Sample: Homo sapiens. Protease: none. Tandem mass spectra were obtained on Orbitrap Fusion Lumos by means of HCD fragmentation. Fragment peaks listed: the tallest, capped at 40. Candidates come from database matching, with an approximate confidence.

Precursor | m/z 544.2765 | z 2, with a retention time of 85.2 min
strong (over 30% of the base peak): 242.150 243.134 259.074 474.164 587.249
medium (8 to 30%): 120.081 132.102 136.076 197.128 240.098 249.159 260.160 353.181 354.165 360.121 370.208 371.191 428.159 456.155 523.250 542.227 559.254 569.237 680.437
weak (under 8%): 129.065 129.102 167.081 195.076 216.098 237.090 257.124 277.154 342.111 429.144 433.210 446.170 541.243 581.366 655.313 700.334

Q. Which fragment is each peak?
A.
* 132.102 = y1
* 260.160 = y2
* 259.074 = b2
* 360.121 = b3
* 474.164 = b4
* 587.249 = b5
* 700.334 = b6
* 242.150 = y2-H2O
* 243.134 = y2-NH3
* 370.208 = y3-H2O
* 371.191 = y3-NH3
* 195.076 = b2-CH4SO
* 342.111 = b3-H2O
* 456.155 = b4-H2O
* 523.250 = b5-CH4SO
* 569.237 = b5-H2O
* 446.170 = a4
* 559.254 = a5
* 216.098 = int(TN)
* 257.124 = int(QQ)

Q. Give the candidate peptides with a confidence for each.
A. (pyro)-QM(ox)TNILQQI
Certainty: very high

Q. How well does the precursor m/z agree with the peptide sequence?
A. With a calculated m/z of 544.2762, the error comes to +0.5 ppm.